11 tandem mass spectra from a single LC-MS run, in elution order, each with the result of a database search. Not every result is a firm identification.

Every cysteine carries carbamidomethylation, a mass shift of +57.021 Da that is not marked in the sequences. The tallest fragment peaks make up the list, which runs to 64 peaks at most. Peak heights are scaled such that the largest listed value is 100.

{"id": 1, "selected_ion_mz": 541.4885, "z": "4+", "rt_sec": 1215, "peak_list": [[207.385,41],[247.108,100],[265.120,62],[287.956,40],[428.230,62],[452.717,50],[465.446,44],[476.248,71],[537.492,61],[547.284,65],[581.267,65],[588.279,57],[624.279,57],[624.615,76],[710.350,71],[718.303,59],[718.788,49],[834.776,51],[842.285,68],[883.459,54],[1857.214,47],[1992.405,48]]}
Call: EYEGHEDKAAEGHYASQNK
Assignment confidence: 90%
Also possible: none close
Fragment annotation:
- 265.120: a2
- 452.717: y8++
- 476.248: y4
- 547.284: y5
- 581.267: y16+++
- 588.279: y11++
- 624.279: y17+++
- 624.615: y17+++ isotope
- 710.350: y6
- 718.303: b13-H2O++
- 718.788: b13-NH3++
- 842.285: b7-H2O

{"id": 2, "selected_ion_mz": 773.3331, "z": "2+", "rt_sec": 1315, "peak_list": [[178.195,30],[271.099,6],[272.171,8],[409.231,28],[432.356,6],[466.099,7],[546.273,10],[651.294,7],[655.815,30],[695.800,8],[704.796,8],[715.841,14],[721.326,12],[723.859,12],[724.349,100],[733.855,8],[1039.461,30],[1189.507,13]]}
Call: MSAFDM(ox)SHGFFPR
Assignment confidence: 40%
Also possible: M(ox)SAFDMSHGFFPR, probability 20%
Fragment annotation under the best match:
- 272.171: y2

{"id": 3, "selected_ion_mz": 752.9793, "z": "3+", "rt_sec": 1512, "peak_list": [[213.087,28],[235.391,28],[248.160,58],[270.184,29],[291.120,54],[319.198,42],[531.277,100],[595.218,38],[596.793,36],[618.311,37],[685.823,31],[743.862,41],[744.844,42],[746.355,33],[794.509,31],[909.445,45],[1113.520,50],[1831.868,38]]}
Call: GNHCEECKEGFYQSPDATK
Assignment confidence: 90%
Also possible: none close
Fragment annotation:
- 213.087: int(PD)
- 248.160: y2
- 291.120: b3-H2O
- 319.198: y3
- 531.277: y5
- 618.311: y6
- 685.823: y12++
- 746.355: y7
- 909.445: y8
- 1113.520: y10

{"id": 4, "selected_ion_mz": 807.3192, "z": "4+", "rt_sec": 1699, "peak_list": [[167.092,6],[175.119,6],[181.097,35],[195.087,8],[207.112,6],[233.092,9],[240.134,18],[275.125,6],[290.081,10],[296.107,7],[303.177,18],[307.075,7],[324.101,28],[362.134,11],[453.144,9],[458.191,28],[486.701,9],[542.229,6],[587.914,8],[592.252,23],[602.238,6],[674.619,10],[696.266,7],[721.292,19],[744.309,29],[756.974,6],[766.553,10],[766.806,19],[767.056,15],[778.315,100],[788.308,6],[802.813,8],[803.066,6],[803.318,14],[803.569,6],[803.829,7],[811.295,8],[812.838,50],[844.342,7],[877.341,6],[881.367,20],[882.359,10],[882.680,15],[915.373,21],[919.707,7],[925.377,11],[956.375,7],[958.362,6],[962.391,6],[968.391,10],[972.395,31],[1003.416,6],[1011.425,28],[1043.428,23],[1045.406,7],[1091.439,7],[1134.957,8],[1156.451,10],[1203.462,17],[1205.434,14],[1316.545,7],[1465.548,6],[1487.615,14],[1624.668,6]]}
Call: YCEKDDFSCPYHHGNLCAGHGECEAGR
Assignment confidence: 99%
Also possible: none close
Fragment annotation:
- 167.092: int(HG-CO)
- 175.119: y1
- 195.087: int(HG)
- 275.125: int(HH)
- 290.081: int(CE)
- 296.107: a2
- 303.177: y3
- 324.101: b2
- 453.144: b3
- 458.191: y8++
- 486.701: y9++
- 542.229: y15+++
- 587.914: y16+++
- 592.252: y5
- 602.238: y11++
- 674.619: y18+++
- 696.266: b5
- 721.292: y6
- 744.309: y14++
- 756.974: y20+++
- 766.553: y26++++
- 766.806: y26++++ isotope
- 767.056: y26++++ 2nd isotope
- 778.315: y7
- 802.813: precursor-H2O++++
- 803.066: precursor-NH3++++
- 803.318: precursor-NH3++++ isotope
- 803.569: precursor-NH3++++ 2nd isotope
- 803.829: y15-H2O++
- 811.295: b6
- 812.838: y15++
- 844.342: y22+++
- 881.367: y16++
- 882.680: y23+++
- 915.373: y8
- 925.377: y24+++
- 958.362: b7
- 968.391: y25+++
- 972.395: y9
- 1011.425: y18++
- 1043.428: y10
- 1091.439: y19++
- 1134.957: y20++
- 1156.451: b19++
- 1203.462: y11
- 1205.434: b9
- 1316.545: y12
- 1465.548: b11
- 1487.615: y14
- 1624.668: y15

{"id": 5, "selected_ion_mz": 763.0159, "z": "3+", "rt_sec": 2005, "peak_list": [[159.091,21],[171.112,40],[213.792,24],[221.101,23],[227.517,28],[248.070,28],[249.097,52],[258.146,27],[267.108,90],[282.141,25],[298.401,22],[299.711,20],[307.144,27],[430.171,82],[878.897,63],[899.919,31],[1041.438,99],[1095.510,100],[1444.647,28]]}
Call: AVSCLNQASTTLHVNCSHCK
Assignment confidence: 90%
Also possible: none close
Fragment annotation:
- 171.112: b2
- 258.146: b3
- 307.144: y2
- 1041.438: y8

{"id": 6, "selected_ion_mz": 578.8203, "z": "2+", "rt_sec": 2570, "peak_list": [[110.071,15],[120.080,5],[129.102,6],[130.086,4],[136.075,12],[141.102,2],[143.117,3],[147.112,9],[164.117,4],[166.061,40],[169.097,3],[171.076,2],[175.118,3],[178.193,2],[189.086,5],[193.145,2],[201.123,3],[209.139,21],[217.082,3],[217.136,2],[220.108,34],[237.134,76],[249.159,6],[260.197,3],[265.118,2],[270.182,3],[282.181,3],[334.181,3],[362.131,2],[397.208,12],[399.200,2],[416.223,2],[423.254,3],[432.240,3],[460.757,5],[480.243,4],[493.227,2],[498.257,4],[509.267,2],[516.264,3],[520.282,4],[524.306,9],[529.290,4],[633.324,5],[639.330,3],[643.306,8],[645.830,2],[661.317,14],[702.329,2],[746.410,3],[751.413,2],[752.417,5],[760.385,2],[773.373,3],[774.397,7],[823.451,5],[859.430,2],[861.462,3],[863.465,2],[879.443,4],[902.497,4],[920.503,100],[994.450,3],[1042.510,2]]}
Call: VHPALDTYIK
Assignment confidence: 99%
Also possible: none close
Fragment annotation:
- 110.071: imm(H)
- 129.102: y1-H2O
- 130.086: y1-NH3
- 136.075: imm(Y)
- 141.102: int(PA-CO)
- 147.112: y1
- 169.097: int(PA)
- 189.086: int(DT-CO)
- 209.139: a2
- 217.082: int(DT)
- 237.134: b2
- 260.197: y2
- 265.118: int(TY)
- 282.181: int(PAL)
- 334.181: b3
- 397.208: int(PALD)
- 423.254: y3
- 460.757: y8++
- 493.227: int(LDTY)
- 498.257: int(PALDT)
- 520.282: y9-H2O++
- 524.306: y4
- 529.290: y9++
- 633.324: b6
- 639.330: y5
- 661.317: int(PALDTY)
- 752.417: y6
- 823.451: y7
- 879.443: b8-H2O
- 902.497: y8-H2O
- 920.503: y8

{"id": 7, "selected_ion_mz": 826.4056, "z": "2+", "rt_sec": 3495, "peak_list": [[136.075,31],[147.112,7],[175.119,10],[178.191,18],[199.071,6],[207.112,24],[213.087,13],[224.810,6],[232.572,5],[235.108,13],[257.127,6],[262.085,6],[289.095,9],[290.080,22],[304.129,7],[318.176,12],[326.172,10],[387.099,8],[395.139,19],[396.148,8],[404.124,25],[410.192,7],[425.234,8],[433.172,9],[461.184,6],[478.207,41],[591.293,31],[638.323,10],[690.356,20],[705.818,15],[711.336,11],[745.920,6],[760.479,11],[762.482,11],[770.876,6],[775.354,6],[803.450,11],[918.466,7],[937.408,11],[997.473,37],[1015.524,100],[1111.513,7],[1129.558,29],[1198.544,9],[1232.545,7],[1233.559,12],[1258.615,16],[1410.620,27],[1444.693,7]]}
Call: KIPDSNPFDATAGYR
Assignment confidence: 90%
Also possible: none close
Fragment annotation:
- 136.075: imm(Y)
- 175.119: y1
- 638.323: y6
- 705.818: y13++
- 997.473: y9
- 1111.513: y10
- 1198.544: y11
- 1410.620: y13

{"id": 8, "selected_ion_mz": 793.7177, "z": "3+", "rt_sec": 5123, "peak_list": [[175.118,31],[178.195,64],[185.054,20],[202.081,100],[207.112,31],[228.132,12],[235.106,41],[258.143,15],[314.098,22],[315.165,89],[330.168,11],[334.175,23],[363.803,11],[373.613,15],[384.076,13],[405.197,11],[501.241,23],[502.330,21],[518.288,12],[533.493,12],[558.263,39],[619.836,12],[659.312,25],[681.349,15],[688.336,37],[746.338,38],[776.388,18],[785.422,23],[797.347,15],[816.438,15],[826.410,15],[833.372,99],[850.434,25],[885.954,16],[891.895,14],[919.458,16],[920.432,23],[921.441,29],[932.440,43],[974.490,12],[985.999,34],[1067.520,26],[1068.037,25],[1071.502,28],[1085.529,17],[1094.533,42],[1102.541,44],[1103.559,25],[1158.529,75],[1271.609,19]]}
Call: SFVASNDEGVATVGLVSSTGPGGDR
Assignment confidence: 90%
Also possible: none close
Fragment annotation:
- 175.118: y1
- 207.112: a2
- 228.132: int(GVA)
- 235.106: b2
- 258.143: int(VAS)
- 334.175: b3
- 501.241: y5
- 558.263: y6
- 659.312: y7
- 746.338: y8
- 833.372: y9
- 932.440: y10
- 1085.529: y12-NH3
- 1102.541: y12

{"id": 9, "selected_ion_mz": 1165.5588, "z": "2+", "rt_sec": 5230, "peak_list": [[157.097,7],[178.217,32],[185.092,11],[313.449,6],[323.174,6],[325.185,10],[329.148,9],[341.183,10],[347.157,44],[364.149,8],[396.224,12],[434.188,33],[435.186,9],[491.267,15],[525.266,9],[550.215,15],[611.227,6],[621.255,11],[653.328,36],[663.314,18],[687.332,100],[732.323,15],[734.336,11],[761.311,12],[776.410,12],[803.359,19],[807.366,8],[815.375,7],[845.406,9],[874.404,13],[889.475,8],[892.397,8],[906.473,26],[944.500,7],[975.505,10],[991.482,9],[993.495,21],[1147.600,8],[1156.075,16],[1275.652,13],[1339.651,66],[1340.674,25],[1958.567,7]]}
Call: IADYEAASAVPGVAAEQPGVSPSGS
Assignment confidence: 90%
Also possible: none close
Fragment annotation:
- 157.097: int(GV)
- 185.092: int(SP)
- 325.185: int(AVPG)
- 329.148: y4-H2O
- 341.183: int(PGVS)
- 347.157: y4
- 364.149: int(YEA)
- 396.224: int(PGVAA)
- 434.188: y5
- 435.186: int(YEAA)
- 525.266: int(PGVAAE)
- 687.332: y8
- 734.336: b7
- 803.359: b8-H2O
- 991.482: b10
- 1339.651: y15

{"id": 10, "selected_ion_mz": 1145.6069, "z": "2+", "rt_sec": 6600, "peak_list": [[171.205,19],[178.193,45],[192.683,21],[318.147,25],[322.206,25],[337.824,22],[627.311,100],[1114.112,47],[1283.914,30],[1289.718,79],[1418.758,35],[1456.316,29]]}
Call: M(ox)GLVDQLVEPLGPGLKPPEER
Assignment confidence: 60%
Also possible: none close
Fragment annotation:
- 318.147: b3
- 627.311: y5
- 1289.718: y12
- 1418.758: y13

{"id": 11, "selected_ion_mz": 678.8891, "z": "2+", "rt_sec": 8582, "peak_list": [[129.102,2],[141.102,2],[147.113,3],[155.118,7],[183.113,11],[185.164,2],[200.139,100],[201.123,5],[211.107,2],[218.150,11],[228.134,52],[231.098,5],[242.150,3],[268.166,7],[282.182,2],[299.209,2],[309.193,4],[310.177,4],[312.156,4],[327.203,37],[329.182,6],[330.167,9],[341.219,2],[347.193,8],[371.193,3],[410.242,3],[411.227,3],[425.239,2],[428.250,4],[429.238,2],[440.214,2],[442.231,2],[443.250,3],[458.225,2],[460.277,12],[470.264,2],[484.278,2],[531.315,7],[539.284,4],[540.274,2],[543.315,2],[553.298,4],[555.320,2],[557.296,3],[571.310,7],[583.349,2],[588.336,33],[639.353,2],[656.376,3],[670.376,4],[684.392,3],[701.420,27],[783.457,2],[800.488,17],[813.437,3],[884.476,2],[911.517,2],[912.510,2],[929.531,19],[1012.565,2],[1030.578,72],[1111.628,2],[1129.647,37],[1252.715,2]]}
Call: NLVTEVLGALEAK
Assignment confidence: 99%
Also possible: none close
Fragment annotation:
- 129.102: y1-H2O
- 147.113: y1
- 200.139: a2
- 201.123: y2-NH3
- 211.107: b2-NH3
- 218.150: y2
- 228.134: b2
- 231.098: int(TE)
- 242.150: int(LGA)
- 299.209: a3
- 309.193: b3-H2O
- 310.177: b3-NH3
- 327.203: b3
- 329.182: y3-H2O
- 330.167: y3-NH3
- 341.219: int(VLGA)
- 347.193: y3
- 371.193: int(GALE)
- 410.242: b4-H2O
- 411.227: b4-NH3
- 428.250: b4
- 429.238: int(VTEV)
- 443.250: y4-NH3
- 460.277: y4
- 531.315: y5
- 539.284: b5-H2O
- 557.296: b5
- 571.310: y6-NH3
- 588.336: y6
- 670.376: precursor-NH3++
- 684.392: y7-NH3
- 701.420: y7
- 783.457: y8-NH3
- 800.488: y8
- 911.517: y9-H2O
- 912.510: y9-NH3
- 929.531: y9
- 1012.565: y10-H2O
- 1030.578: y10
- 1111.628: y11-H2O
- 1129.647: y11

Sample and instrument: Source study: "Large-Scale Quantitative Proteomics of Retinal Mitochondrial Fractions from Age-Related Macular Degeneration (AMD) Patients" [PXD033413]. Taxon: Homo sapiens. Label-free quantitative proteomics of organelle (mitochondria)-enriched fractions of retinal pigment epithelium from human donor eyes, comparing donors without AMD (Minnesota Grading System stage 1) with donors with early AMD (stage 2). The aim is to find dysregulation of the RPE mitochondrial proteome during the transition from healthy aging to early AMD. Conditions of this sample: material: retinal pigment epithelium, organelle-enriched fraction; clinical group: early AMD (Minnesota Grading System stage 2). Protease: trypsin. Spectra from Orbitrap Fusion Lumos.